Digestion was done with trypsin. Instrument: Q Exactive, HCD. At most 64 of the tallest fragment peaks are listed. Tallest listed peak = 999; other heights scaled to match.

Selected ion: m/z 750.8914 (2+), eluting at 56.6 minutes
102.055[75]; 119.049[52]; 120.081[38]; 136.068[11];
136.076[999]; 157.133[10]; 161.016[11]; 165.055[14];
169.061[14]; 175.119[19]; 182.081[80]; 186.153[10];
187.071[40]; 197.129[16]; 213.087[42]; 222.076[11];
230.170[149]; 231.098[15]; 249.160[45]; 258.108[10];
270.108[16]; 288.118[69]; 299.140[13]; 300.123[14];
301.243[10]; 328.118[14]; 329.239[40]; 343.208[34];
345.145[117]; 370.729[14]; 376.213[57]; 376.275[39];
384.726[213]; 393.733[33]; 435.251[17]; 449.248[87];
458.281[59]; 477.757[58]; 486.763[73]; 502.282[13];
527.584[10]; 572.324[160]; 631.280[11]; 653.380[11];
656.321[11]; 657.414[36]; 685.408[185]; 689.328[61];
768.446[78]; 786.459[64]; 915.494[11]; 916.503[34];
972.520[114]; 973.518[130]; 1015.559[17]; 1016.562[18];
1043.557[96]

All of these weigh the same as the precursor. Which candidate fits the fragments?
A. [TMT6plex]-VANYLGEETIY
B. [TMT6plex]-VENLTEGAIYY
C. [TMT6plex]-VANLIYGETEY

Select B ([TMT6plex]-VENLTEGAIYY). Counting the matched b and y ions gives 2 for A, 10 for B and 2 for C.

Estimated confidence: high
Identified fragments:
| m/z | ion |
|---|---|
| 102.06 | imm(E) |
| 136.08 | imm(Y) |
| 169.06 | int EG-H2O |
| 182.08 | y(1) |
| 187.07 | int EG |
| 213.09 | int TE-H2O |
| 230.17 | tag ion |
| 231.10 | int TE |
| 258.11 | int EGA |
| 270.11 | int TEG-H2O |
| 288.12 | int TEG |
| 301.24 | a(1) |
| 329.24 | b(1) |
| 345.15 | y(2) |
| 458.28 | b(2) |
| 572.32 | b(3) |
| 657.41 | a(4) |
| 685.41 | b(4) |
| 768.45 | b(5)-H2O |
| 786.46 | b(5) |
| 915.49 | b(6) |
| 972.52 | b(7) |
| 973.52 | b(7) 13C |
| 1015.56 | a(8) |
| 1016.56 | a(8) 13C |
| 1043.56 | b(8) |